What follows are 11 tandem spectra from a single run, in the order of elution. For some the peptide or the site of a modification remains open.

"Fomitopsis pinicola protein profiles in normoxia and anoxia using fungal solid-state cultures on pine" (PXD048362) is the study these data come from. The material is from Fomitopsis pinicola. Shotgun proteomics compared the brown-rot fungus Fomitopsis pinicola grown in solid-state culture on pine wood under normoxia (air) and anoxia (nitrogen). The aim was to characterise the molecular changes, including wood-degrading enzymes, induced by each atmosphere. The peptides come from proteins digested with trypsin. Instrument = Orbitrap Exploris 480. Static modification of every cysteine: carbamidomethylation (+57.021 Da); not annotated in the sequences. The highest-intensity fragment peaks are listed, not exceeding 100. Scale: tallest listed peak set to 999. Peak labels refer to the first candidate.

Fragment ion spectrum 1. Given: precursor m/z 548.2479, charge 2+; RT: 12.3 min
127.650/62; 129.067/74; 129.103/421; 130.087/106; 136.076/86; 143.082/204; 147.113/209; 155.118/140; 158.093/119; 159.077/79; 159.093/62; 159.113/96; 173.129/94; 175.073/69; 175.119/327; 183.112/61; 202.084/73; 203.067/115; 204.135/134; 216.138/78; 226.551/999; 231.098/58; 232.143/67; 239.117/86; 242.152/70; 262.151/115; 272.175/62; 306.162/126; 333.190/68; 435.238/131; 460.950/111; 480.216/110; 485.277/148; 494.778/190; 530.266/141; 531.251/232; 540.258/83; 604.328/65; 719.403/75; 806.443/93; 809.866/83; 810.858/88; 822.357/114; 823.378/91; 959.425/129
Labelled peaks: no ion series assigned
Top candidate: not identified
Neutral mass: 1094.481 Da

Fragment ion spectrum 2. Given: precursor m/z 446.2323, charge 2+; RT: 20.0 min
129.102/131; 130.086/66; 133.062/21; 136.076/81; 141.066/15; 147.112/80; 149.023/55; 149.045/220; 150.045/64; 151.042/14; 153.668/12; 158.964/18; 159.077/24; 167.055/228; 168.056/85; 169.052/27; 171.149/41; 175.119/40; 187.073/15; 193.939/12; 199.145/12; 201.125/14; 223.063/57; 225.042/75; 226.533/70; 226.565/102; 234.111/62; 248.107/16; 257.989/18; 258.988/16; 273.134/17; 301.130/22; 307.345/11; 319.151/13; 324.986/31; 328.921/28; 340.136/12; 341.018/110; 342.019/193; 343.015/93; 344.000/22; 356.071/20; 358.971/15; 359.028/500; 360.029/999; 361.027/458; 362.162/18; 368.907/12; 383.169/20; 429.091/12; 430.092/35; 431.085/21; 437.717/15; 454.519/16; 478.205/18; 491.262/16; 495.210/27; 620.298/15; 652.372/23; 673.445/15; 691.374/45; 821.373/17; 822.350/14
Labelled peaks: no ion series assigned
Top candidate: unidentified
Neutral mass: 890.450 Da

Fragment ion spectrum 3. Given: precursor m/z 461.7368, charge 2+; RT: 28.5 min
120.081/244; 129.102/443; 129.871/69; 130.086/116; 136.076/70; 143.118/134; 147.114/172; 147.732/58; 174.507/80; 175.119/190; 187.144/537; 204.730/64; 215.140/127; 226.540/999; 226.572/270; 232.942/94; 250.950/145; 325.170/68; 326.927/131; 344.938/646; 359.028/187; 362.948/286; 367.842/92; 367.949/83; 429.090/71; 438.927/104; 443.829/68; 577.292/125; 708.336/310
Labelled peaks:
y1	175.119
a2	187.144
b2	215.140
y5	577.292
y6	708.336
Top candidate: TLMDTSVR, probability 0.55
Neutral mass: 921.459 Da

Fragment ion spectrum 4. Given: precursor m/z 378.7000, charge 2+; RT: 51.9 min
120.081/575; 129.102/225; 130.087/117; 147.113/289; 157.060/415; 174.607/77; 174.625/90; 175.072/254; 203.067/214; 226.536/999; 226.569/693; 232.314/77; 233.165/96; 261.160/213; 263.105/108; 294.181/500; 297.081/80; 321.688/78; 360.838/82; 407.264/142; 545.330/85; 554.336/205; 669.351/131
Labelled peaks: no ion series assigned
Top candidate: unassigned
Neutral mass: 755.385 Da

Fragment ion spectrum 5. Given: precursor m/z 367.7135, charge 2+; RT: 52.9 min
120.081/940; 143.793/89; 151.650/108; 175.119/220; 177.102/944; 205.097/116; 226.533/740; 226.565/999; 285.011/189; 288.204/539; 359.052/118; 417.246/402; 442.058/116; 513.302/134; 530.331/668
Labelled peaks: no ion series assigned
Top candidate: none found
Neutral mass: 733.412 Da

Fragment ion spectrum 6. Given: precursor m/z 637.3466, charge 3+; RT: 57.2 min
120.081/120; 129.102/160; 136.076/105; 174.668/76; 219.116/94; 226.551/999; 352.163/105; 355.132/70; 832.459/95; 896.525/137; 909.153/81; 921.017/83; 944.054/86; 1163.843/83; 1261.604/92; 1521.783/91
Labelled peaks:
b8^2	352.163
y8	896.525
Top candidate: GGHADAPPPLTPAQALQLR, probability 0.60
Neutral mass: 1909.018 Da

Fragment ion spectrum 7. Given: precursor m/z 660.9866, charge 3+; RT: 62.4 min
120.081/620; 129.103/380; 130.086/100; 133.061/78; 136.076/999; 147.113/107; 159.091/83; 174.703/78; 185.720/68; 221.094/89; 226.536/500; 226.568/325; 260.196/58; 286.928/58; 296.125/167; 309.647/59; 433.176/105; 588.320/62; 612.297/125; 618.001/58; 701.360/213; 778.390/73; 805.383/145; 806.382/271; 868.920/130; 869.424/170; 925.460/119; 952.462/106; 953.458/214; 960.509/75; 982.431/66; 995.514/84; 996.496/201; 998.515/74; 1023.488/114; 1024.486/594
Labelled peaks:
imm F	120.081
y1-18	129.103
y1-17	130.086
imm Y	136.076
y1	147.113
y2	260.196
internal PGYD	433.176
y10^2	588.320
y12^2	701.360
y15^2	868.920
y15^2 M+1	869.424
Top candidate: FPGYDPESKELDDEVLK, probability 0.90
Calculated mass: 1979.9364 Da
Neutral mass: 1979.938 Da

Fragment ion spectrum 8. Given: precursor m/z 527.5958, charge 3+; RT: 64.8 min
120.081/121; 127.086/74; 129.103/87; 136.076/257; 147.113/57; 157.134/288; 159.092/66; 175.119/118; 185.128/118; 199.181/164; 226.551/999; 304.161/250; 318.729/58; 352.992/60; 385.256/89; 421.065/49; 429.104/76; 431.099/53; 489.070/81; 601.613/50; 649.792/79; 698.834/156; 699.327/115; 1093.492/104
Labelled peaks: no ion series assigned
Top candidate: no peptide assigned
Neutral mass: 1579.766 Da

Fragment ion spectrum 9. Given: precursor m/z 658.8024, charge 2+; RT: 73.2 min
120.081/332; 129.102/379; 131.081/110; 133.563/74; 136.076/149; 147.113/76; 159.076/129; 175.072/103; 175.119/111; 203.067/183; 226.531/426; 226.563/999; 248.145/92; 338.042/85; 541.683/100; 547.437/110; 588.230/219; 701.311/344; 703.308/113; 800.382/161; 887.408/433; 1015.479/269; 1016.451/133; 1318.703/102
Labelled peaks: no ion series assigned
Top candidate: no reliable match
Neutral mass: 1315.590 Da

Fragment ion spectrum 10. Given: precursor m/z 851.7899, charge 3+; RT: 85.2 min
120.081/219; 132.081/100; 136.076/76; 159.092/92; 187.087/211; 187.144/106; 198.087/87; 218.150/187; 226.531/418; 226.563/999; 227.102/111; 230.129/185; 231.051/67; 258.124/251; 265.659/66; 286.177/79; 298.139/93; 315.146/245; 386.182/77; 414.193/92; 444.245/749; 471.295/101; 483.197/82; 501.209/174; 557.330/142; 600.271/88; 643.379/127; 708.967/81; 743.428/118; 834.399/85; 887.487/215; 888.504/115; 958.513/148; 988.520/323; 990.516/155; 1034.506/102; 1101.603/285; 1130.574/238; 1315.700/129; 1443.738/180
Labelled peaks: no ion series assigned
Top candidate: no peptide assigned
Neutral mass: 2552.348 Da
Seems to contain ions of: AWGADVINMSVLPEAK/2 at m/z 850.94, with y2 218.150, b2 258.124, b3 315.146, b4 386.182, y4 444.245, b5 501.209, y5 557.330, y7 743.428, y9 988.520, y10 1101.603, y12 1315.700

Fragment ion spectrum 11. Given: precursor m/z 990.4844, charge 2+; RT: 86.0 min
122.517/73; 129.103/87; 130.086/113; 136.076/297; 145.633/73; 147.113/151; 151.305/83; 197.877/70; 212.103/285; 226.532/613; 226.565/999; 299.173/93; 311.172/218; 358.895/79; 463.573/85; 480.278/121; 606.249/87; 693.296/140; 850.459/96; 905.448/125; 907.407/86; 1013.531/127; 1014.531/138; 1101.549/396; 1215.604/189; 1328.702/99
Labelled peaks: no ion series assigned
Top candidate: no reliable match
Neutral mass: 1978.954 Da